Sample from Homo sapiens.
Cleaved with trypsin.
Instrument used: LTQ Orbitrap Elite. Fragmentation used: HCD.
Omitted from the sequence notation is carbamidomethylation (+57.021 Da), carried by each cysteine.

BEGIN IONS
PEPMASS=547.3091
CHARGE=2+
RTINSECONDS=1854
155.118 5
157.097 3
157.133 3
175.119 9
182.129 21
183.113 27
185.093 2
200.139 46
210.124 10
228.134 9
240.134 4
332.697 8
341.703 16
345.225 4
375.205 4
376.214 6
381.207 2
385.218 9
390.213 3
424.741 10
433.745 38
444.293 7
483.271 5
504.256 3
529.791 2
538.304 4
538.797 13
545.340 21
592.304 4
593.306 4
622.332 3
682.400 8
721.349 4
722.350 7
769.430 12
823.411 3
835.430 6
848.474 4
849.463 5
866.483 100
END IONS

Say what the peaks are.
y1 +R	175.119
y3 +VA	345.225
y4 +V	444.293
y5 +T	545.340
y6 +H	682.400
y6++	341.703
y7 +S	769.430
y7++	385.218
y8 +P	866.483
y8++	433.745
b2 +QV	228.134
y6-H2O++	332.697
y7-H2O++	376.214
y8-NH3	849.463
b2-H2O	210.124
a2	200.139
prec-H2O++	538.304
prec-NH3++	538.797
internal PS-CO	157.097
internal PS	185.093

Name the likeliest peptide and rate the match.
QVPSHTVVAR
Assignment confidence: confident, 99%

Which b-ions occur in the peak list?
b2.

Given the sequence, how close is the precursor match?
Theoretical m/z 547.3093; mass error -0.3 ppm.

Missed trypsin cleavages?
Zero missed sites.